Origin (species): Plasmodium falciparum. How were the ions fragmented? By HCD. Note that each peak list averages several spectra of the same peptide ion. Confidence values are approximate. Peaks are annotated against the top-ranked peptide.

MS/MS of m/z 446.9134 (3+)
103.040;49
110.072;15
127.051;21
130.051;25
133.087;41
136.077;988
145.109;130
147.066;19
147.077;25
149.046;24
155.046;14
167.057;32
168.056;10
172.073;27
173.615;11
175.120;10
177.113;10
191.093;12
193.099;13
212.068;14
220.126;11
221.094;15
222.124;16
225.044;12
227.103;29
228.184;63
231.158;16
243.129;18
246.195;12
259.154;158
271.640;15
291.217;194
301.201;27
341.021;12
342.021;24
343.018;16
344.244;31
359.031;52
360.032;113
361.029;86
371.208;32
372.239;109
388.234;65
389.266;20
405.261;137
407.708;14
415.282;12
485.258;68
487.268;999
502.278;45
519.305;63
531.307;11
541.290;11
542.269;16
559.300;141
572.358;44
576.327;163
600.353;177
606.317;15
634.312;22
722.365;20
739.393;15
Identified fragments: b3 at 487.268, Y immonium at 136.077, y1 at 291.217, b4 at 600.353, y4 at 576.327, b1 at 259.154, y4-NH3 at 559.300, y2 at 405.261, tag ion at 145.109, b2 at 372.239, y2-NH3 at 388.234, y3 at 519.305, y3-NH3 at 502.278, a4 at 572.358, a2 at 344.244, internal GN at 172.073, y5-NH3 at 722.365, a1 at 231.158, internal YG at 221.094, y5 at 739.393, internal YG-CO at 193.099
Best candidate: (itraq4)-NIDIYGNNK(itraq4)
Chance of being right: 0.99
Modifications: an iTRAQ 4-plex tag on the N-terminus and an iTRAQ 4-plex tag on K9
Intensity explained: 77%
Cleavages seen: 8 of 8
Stretches of unproven order: none